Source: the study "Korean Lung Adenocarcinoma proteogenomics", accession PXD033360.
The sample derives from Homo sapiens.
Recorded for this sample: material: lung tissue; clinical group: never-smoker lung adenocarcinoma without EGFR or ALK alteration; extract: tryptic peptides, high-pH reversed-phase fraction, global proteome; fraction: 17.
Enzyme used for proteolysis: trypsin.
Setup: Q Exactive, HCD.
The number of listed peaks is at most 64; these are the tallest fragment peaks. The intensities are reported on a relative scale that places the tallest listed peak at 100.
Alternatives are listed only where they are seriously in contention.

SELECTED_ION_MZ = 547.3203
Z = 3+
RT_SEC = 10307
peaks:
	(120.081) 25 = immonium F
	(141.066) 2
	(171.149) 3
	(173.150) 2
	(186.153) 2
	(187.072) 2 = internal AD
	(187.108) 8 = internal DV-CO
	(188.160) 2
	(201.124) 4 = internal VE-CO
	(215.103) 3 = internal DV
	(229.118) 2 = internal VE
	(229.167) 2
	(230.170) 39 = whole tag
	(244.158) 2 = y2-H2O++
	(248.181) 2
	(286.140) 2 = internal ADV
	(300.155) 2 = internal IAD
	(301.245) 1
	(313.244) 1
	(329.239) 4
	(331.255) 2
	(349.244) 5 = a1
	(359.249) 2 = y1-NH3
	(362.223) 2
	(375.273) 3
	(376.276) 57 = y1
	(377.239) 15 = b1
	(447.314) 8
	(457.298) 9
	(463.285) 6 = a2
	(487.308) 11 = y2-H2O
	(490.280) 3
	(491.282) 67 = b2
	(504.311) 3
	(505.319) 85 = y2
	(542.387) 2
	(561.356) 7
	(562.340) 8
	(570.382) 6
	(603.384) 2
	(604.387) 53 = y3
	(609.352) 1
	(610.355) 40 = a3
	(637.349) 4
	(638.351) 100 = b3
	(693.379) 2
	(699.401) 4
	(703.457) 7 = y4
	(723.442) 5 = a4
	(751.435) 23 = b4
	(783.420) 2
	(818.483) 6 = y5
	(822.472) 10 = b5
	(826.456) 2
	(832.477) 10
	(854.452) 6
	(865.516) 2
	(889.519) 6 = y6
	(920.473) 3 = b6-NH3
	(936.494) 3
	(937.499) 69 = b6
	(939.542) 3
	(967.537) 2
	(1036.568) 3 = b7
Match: [TMT6plex]-FNFIADVVEK[TMT6plex] (confident)
Mods: a TMT 6/10/11-plex tag on the N-terminus and a TMT 6/10/11-plex tag on K10 | Calculated mass: 1638.9387 Da | Precursor mass error: +0.2 ppm | Backbone bonds with an ion: 9 of 9 | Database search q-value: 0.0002 | Protein: Serine protease HTRA3 (HTRA3, P83110) | Location: 140-149 | Measured neutral mass: 1638.939 Da